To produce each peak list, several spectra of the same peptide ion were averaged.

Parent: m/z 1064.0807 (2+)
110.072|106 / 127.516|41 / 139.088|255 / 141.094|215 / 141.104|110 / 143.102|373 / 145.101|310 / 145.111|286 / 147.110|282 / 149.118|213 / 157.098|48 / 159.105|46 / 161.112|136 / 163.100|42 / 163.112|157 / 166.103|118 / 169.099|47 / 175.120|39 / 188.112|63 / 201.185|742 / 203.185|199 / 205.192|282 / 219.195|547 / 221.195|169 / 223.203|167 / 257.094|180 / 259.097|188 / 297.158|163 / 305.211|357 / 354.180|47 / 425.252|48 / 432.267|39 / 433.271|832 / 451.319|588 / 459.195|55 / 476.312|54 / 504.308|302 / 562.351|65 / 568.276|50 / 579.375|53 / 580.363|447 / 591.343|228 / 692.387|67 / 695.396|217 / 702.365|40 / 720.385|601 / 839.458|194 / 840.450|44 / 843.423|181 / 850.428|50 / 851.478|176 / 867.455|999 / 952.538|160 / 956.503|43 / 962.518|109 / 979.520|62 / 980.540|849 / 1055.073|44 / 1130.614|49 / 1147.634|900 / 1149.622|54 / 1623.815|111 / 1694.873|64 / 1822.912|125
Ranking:
- [iTRAQ8plex]-QASEFIPAQGVDEK[iTRAQ8plex] (99%)
Modified residues: an iTRAQ 8-plex tag on the N-terminus and an iTRAQ 8-plex tag on K14; Chemical formula: C80[13C]14H151N23[15N]2O30; Backbone bonds with an ion: 10 of 13; Taxon: Escherichia coli; Order not fixed by the main ion series: P7-Q9, G10-V11
Assigned peaks: 867.455 b5 | 1147.634 y8 | 980.540 b6 | 433.271 b1 | 720.385 b4 | 451.319 y1 | 580.363 y2 | 305.211 whole tag | 504.308 b2 | 591.343 b3 | 695.396 y3 | 839.458 a5 | 851.478 y5 | 297.158 PAQ internal | 952.538 a6 | 141.104 PA-CO internal | 962.518 b6-H2O | 692.387 a4 | 562.351 y2-H2O | 1694.873 y13 | 476.312 a2 | 568.276 PAQGVD internal | 850.428 b5-NH3 | 1130.614 b8-H2O | 157.098 GV internal | 169.099 PA internal | 354.180 PAQG internal | 840.450 a5 iso1 | 1055.073 prec-H2O^2 | 702.365 b4-H2O

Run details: Material from Escherichia coli was analysed. Ion dissociation was performed by HCD.